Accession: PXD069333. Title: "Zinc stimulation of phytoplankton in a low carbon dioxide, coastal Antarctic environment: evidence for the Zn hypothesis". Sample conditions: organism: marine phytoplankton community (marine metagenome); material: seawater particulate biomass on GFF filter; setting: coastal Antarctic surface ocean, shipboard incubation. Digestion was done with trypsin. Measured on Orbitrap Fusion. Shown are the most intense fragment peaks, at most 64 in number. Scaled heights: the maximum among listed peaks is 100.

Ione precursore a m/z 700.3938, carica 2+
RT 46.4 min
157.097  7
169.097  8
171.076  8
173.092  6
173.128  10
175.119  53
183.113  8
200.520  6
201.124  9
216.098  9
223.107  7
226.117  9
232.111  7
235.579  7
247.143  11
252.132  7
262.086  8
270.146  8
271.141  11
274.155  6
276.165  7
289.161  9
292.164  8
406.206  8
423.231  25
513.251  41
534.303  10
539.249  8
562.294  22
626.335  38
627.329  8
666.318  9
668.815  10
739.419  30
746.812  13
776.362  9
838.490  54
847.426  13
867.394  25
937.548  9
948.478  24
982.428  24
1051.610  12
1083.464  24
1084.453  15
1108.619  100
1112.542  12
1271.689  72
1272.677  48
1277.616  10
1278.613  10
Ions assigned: 175.119 -> y1 +R, 289.161 -> y2 +N, 513.251 -> y4 +SH, 626.335 -> y5 +I, 739.419 -> y6 +L, 838.490 -> y7 +V, 937.548 -> y8 +V, 1051.610 -> y10 +GG, 1108.619 -> y11 +G, 1271.689 -> y12 +Y, 292.164 -> b2 +KY, 406.206 -> b4 +GG, 562.294 -> b6 +GV, 274.155 -> b2-H2O, 534.303 -> a6, 157.097 -> int(GV), 173.128 -> int(IS-CO), 183.113 -> int(IS-H2O), 201.124 -> int(IS), 271.141 -> int(GGGV)
Likeliest peptide: KYGGGVVLISHNR
Est. probability: 99%
Lower-ranked matches: -
Modified residues: none; Calculated mass: 1398.7732 Da; Mass error: -0.1 ppm; Explained intensity: 57%; Backbone bonds with an ion: 11 of 12; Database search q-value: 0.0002; Residues the ladder does not order: S10-H11